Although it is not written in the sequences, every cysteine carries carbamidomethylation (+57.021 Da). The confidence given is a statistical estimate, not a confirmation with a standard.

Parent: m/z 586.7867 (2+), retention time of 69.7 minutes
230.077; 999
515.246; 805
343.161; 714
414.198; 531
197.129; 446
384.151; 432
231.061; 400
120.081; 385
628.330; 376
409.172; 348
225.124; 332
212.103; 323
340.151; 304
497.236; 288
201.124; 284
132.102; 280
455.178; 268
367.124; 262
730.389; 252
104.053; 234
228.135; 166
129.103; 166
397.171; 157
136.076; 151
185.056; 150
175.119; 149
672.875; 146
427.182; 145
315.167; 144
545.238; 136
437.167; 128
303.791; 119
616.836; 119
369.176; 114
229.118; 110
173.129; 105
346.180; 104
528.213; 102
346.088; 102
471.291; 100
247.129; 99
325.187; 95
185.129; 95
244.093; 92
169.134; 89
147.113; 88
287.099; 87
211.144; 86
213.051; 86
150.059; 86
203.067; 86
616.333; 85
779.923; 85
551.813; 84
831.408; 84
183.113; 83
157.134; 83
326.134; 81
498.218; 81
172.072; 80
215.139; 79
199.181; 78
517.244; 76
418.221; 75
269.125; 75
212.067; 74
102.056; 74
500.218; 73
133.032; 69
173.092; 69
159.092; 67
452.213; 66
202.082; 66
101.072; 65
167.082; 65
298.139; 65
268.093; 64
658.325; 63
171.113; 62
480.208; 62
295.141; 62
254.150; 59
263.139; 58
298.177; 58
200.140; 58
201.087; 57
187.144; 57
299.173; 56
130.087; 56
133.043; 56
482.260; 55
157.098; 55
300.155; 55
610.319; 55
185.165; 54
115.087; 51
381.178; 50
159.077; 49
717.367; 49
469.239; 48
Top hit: DNIAMLPNGDL
Chance of being right: 99%
Close rivals: none in contention
Modifications: none
Molecular formula: C49H81N13O18S
Monoisotopic mass: 1171.5543 Da
Mass error: +3.9 ppm
Specificity: one end was not made by the enzyme
Stretches of unproven order: D1-N2, P7-G9
Marked peaks: 230.077 is b2, 515.246 is y5, 343.161 is b3, 414.198 is b4, 384.151 is internal PNGD, 628.330 is y6, 497.236 is y5-H2O, 132.102 is y1, 104.053 is immonium M, 397.171 is b4-NH3, 315.167 is a3, 545.238 is b5, 229.118 is y2-H2O, 528.213 is b5-NH3, 247.129 is y2, 325.187 is internal LPN, 287.099 is internal NGD, 213.051 is b2-NH3, 326.134 is b3-NH3, 498.218 is y5-NH3, 517.244 is a5, 269.125 is internal PNG, 212.067 is b2-H2O, 202.082 is a2, 658.325 is b6, 299.173 is internal NIA, 610.319 is y6-H2O

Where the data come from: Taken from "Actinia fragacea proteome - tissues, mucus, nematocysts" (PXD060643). Taxonomy: Actinia fragacea. The proteins underwent trypsin digestion. The fragmentation method was HCD, and the measurements were made on Q Exactive HF.